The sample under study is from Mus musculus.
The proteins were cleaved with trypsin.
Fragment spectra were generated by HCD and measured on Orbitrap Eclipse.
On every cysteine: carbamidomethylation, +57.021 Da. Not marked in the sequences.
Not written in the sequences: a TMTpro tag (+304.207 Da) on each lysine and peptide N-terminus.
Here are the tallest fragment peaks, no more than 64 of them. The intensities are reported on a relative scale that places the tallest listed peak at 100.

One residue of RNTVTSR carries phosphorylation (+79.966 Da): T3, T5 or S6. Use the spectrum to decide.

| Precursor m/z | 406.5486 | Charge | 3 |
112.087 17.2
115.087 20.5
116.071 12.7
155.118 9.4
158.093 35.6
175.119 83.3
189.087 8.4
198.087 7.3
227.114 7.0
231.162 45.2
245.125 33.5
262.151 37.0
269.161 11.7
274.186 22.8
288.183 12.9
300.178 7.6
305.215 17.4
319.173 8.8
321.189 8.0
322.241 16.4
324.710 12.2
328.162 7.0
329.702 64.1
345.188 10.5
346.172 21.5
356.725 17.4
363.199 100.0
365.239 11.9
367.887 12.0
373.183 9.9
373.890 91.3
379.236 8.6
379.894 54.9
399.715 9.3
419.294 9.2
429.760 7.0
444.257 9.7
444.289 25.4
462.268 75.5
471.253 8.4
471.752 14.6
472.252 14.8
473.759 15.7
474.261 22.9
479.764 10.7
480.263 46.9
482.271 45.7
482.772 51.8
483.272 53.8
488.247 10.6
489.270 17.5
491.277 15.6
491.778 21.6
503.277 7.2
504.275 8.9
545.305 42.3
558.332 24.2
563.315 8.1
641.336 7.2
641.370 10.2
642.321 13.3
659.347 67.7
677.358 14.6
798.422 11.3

The modified site is T3, giving RNT[Phospho]VTSR. Compatible with y3 at 363.199 and y4 at 462.268: T3. Not compatible: T5. Looking at y2 at 262.151, y3 at 363.199 and y4 at 462.268, the match is with T3, not with S6.

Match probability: 0.99
Labelled peaks:
112.087: imm R-NH3
158.093: y1-NH3
175.119: y1
189.087: int. TS
231.162: b1++
245.125: y2-NH3
262.151: y2
288.183: b2++
305.215: intact tag
329.702: b3-H3PO4++
345.188: y3-H2O
346.172: y3-NH3
363.199: y3
373.890: prec-H3PO4+++
379.236: b4-H3PO4++
429.760: b5-H3PO4++
444.257: y4-H2O
462.268: y4
545.305: y5-H3PO4
558.332: b2-NH3
659.347: y6-H3PO4